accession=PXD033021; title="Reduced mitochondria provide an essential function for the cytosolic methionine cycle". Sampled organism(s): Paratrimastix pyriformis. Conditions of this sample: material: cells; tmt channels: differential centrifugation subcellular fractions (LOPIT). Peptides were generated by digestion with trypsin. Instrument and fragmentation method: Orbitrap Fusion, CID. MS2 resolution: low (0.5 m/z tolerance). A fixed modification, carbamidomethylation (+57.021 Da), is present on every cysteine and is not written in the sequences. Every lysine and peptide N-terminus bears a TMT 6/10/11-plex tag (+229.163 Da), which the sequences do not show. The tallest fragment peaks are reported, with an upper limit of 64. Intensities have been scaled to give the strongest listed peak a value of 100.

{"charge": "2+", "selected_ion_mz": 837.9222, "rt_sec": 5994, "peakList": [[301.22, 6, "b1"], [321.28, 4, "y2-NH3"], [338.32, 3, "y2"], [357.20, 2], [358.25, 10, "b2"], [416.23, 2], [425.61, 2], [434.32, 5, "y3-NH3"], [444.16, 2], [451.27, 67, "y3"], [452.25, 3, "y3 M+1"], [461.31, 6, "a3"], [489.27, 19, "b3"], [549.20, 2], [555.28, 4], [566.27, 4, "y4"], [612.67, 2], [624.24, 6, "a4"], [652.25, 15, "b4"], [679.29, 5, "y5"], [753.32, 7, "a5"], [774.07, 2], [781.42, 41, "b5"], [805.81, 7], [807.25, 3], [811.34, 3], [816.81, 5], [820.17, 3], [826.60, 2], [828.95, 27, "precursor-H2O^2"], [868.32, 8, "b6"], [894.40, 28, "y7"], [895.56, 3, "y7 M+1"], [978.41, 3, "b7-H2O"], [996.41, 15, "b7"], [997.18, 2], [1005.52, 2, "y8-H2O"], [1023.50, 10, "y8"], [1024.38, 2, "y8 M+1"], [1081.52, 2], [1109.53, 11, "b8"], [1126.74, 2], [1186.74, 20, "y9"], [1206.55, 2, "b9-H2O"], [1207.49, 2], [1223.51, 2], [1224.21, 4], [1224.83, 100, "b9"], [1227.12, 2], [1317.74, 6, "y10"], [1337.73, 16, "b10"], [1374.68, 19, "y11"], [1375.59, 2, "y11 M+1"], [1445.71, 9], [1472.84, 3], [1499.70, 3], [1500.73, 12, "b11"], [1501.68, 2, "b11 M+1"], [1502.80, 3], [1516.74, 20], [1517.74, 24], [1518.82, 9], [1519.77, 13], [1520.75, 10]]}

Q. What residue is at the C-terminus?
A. Residue: arginine (R).

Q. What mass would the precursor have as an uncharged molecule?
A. Taking the proton mass 1.00728 off the m/z and then multiplying by 2 gives 1673.830 Da.

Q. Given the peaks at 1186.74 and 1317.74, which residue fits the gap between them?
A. The residue matching the gap of 131.00 is methionine (M), residue mass 131.04.

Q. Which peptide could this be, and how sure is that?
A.
#1 AGMYESQLDLYR (prob. 99%)

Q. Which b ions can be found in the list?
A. b1, b2, b3, b4, b5, b6, b7, b8, b9, b10 and b11.

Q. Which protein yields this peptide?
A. Dedicator of cytokinesis protein 7 (PAPYR_8543, A0ABQ8UAH6), residues 974 to 985.

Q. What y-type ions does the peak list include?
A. y2, y3, y4, y5, y7, y8, y9, y10 and y11.

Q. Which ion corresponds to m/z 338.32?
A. It is y2 at m/z 338.32: the last 2 residues (YR), charge 1+.